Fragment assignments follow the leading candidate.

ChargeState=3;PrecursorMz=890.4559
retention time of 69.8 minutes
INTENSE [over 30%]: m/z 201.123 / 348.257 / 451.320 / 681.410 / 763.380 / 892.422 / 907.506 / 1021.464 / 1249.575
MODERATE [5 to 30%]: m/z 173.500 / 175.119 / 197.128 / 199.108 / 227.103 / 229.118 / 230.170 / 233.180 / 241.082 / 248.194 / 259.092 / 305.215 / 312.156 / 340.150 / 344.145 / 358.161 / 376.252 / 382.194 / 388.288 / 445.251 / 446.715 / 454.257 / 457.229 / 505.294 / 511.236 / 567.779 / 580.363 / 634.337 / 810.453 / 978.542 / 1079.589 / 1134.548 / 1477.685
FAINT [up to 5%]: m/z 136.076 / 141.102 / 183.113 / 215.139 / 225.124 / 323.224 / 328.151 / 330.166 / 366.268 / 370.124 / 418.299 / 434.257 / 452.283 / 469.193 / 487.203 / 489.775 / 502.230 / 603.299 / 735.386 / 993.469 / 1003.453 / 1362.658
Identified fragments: 451.320 y1 +K[TMTpro]; 580.363 y2 +E; 681.410 y3 +T; 810.453 y4 +E; 907.506 y5 +P; 454.257 y5++; 978.542 y6 +A; 489.775 y6++; 1079.589 y7 +T; 376.252 b1 +[TMTpro]-A; 505.294 b2 +E; 634.337 b3 +E; 763.380 b4 +E; 892.422 b5 +E; 1021.464 b6 +E; 1134.548 b7 +I; 1249.575 b8 +D; 1362.658 b9 +I; 1477.685 b10 +D; 445.251 y5-H2O++; 1003.453 b6-H2O; 348.257 a1; 735.386 a4; 993.469 a6; 197.128 internal LT-H2O; 199.108 internal PE-CO; 201.123 internal ID-CO; 215.139 internal LT; 227.103 internal PE; 229.118 internal ID; 241.082 internal EE-H2O; 259.092 internal EE; 312.156 internal DLT-H2O; 328.151 internal PET; 330.166 internal DLT; 340.150 internal EID-H2O; 344.145 internal DID; 358.161 internal EID; 457.229 internal IDID; 487.203 internal EEID; 305.215 tag ion
Leading candidate: [TMTpro]-AEEEEEIDIDLTAPETEK[TMTpro] 0.99
Modifications: a TMTpro tag on the N-terminus and a TMTpro tag on K18
Elemental formula: C102[13C]14H187N21[15N]4O45
Mass error: -0.2 ppm
Bonds covered: 17 of 17
Order taken from the database: none

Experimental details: The origin of the sample is Rattus norvegicus. The sample: material: whole brain. Digestion protease: trypsin. Acquisition: HCD on Orbitrap Fusion.